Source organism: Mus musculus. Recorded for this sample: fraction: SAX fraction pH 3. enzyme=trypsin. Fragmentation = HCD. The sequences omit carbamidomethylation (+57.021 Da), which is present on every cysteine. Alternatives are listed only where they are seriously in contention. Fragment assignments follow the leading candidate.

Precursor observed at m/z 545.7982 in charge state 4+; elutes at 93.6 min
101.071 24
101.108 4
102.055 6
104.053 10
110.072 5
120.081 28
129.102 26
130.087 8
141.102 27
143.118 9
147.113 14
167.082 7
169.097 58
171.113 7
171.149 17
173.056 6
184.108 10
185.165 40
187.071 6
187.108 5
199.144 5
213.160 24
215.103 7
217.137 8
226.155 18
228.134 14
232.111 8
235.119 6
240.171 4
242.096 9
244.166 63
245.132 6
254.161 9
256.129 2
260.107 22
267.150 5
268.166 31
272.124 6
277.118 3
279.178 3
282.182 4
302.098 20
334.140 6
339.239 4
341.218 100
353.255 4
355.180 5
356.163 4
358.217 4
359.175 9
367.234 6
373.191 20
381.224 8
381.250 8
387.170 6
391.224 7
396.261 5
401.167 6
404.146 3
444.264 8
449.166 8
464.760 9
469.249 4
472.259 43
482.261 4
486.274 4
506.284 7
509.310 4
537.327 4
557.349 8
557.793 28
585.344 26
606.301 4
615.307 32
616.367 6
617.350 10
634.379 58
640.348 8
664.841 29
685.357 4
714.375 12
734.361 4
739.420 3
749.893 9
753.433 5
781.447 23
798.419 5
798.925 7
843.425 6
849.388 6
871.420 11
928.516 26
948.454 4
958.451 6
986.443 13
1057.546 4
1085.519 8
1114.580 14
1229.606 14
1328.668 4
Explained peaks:
- y1, 147.11
- y2, 244.17
- y3, 381.22
- y4, 537.33
- y5, 634.38
- y6, 781.45
- y6 2+, 391.22
- y7, 928.52
- y7 2+, 464.76
- y9, 1114.58
- y9 2+, 557.79
- y10, 1229.61
- y10 2+, 615.31
- y11, 1328.67
- y11 2+, 664.84
- y12 2+, 714.38
- y13 2+, 749.89
- y14 2+, 798.42
- b2, 213.16
- b3, 341.22
- b4, 472.26
- b5, 585.34
- b7, 753.43
- y1-H2O, 129.10
- y1-NH3, 130.09
- y2-H2O, 226.16
- y5-NH3, 617.35
- y10-H2O 2+, 606.30
- a2, 185.17
- a4, 444.26
- a5, 557.35
- int. PA-CO, 141.10
- int. AV-CO, 143.12
- int. PA, 169.10
- int. AV, 171.11
- int. VV-CO, 171.15
- int. DG, 173.06
- int. GE, 187.07
- int. VD-CO, 187.11
- int. VV, 199.14
- int. VD, 215.10
- int. MI-CO, 217.14
- int. VQ, 228.13
- int. QM-CO, 232.11
- int. HP, 235.12
- int. MI, 245.13
- int. PR, 254.16
- int. QM, 260.11
- int. PAV, 268.17
- int. VDG, 272.12
- int. EF, 277.12
- int. IPA, 282.18
- int. DGE, 302.10
- int. GEF, 334.14
- int. VQM, 359.18
- int. PAVV, 367.23
- int. QMI, 373.19
- int. IPAV, 381.25
- int. VDGE, 401.17
- int. DGEF, 449.17
- int. PAVVD, 482.26
- Q immonium, 101.07
- K immonium, 101.11
- E immonium, 102.06
- M immonium, 104.05
- H immonium, 110.07
- F immonium, 120.08
- y14 2+ 13C, 798.93
Peptide: LVQMIPAVVDGEFFPRHPK
Estimated confidence: almost certain
Molecular formula: C102H158N26O25S
Precursor mass error: +1.1 ppm
Backbone bonds with an ion: 16 of 18
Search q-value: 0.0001
Observed mass: 2179.164 Da
Order not fixed by the main ion series: L1-V2, G11-E12